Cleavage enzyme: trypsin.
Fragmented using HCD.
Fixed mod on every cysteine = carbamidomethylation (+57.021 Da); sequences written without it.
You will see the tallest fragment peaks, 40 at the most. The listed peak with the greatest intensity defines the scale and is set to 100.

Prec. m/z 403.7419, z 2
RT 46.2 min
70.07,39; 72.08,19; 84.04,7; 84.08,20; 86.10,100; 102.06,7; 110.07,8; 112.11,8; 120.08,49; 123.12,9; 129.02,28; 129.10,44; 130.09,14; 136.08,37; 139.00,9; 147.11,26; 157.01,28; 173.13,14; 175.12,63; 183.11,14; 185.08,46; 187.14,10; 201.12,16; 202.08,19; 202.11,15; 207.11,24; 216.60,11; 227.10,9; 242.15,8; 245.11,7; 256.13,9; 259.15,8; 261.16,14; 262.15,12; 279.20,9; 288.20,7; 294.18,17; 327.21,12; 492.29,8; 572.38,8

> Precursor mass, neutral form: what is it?
From (m/z − 1.00728) × 2 we get 805.469 Da.

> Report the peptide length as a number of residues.
Residue count: 7.

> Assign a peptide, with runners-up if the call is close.
SNVLVFK 85%

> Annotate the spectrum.
imm V (72.08), imm K-NH3 (84.08), imm L/I (86.10), imm F (120.08), y1-H2O (129.10), y1-NH3 (130.09), y1 (147.11), b2 (202.08), y2 (294.18)